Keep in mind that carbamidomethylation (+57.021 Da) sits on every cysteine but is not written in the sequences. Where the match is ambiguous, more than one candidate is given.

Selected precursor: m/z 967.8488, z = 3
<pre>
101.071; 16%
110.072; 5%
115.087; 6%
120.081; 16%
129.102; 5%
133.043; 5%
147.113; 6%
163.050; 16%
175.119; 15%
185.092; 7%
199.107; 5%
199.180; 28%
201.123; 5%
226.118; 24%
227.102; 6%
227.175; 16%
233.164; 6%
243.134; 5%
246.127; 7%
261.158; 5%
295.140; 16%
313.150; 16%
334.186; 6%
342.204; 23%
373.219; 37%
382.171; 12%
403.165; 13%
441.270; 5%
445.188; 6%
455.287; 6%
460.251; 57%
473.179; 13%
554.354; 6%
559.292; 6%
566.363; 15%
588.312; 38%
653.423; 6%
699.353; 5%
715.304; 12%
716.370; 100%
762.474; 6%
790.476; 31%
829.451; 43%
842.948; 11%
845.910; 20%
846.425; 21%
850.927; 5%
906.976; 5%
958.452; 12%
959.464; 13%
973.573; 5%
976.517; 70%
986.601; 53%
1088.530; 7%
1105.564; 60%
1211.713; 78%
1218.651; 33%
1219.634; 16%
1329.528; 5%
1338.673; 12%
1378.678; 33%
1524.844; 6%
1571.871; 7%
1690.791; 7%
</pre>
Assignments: 716.370 (y6) | 1211.713 (b11) | 976.517 (y8) | 1105.564 (y9) | 460.251 (y4) | 986.601 (b9) | 829.451 (y7) | 588.312 (y5) | 373.219 (y3) | 1378.678 (y11) | 1218.651 (y10) | 790.476 (b7) | 199.180 (a2) | 226.118 (int PQ) | 342.204 (b3) | 845.910 (y14 2+) | 295.140 (int QPS-H2O) | 120.081 (imm F) | 101.071 (imm Q) | 227.175 (b2) | 313.150 (int QPS) | 175.119 (y1) | 403.165 (int CLE) | 473.179 (int PSQC) | 715.304 (int PSQCLE) | 185.092 (int PS) | 1088.530 (y9-NH3) | 455.287 (b4) | 554.354 (b5) | 653.423 (b6) | 233.164 (int FI-CO) | 334.186 (int VHP) | 243.134 (int LE) | 261.158 (int FI) | 110.072 (imm H) | 133.043 (imm C(cam)) | 199.107 (int PT) | 441.270 (int LDLV) | 699.353 (y6-NH3)
Top hit: LLDLVVHPVPQPSQCLEFIQQSPTR
Chance of being right: 99%
Competing matches: none close
Mods: only the fixed ones; Elemental formula: C130H209N35O38S; Monoisotopic mass: 2900.5218 Da; Precursor mass error: +0.9 ppm; Intensity explained: 81%; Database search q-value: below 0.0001; Protein: Protein ELYS (Ahctf1, Q8CJF7); Location: 1117-1141; Species: Mus musculus; Stretches of unproven order: P8-V9, P10-Q11, P12-Q14, P23-T24

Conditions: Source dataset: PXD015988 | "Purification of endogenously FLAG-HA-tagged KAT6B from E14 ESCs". Material from Mus musculus was analysed. The sample: strain: E14 embryonic stem cells; material: nuclear extract; genotype: endogenous N-terminal FLAG-HA-tagged Kat6b; treatment: FLAG affinity purification, bait KAT6B; extract: anti-FLAG pull-down eluate, in-gel trypsin digest. Protease: trypsin. Fragmentation was carried out by HCD, with Orbitrap Fusion Lumos as the instrument.